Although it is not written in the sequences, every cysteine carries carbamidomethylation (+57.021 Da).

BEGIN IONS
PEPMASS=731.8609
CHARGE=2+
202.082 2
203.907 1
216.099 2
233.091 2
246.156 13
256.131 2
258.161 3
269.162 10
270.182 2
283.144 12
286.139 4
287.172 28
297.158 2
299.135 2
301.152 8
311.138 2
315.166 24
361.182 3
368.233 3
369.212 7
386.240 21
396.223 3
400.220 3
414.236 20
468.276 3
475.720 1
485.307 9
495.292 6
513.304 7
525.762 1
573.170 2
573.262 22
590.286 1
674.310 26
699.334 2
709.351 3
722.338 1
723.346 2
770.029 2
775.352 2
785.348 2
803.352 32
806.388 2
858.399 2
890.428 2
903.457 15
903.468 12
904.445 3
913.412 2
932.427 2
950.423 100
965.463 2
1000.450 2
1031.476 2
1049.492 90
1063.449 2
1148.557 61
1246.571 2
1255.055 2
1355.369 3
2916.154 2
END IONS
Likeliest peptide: GSGIVVFETPDDAR [almost certain, 99%]
PTMs: none
Precursor error: -1.9 ppm
Explained intensity: 78%
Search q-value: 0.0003
Protein match: RRM domain-containing protein (SMACR_08294, A0A8S8ZQ09)
Measured neutral mass: 1461.707 Da
Order taken from the database: G1-G3, P10-D11, A13-R14
Ion assignments:
ion	m/z
y2	246.156
y3	361.182
y5	573.262
y6	674.310
y7	803.352
y8	950.423
y9	1049.492
y10	1148.557
b3	202.082
b4	315.166
b5	414.236
b6	513.304
y7-H2O	785.348
y9-H2O	1031.476
b4-H2O	297.158
b5-H2O	396.223
b6-H2O	495.292
a4	287.172
a5	386.240
a6	485.307
parent-NH3(2+)	723.346
internal GIV	270.182

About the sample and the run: The origin of the sample is Sordaria macrospora. Recorded for this sample: material: mycelium; medium: biomalt maize medium (BMM), liquid; time: 3 days growth; extract: anti-TagRFP-T pulldown, in-gel tryptic digest. The digest was prepared with trypsin. What were the spectra measured on? Q Exactive HF. Where isotope peaks gave a fragment's charge, it was converted to its singly charged m/z.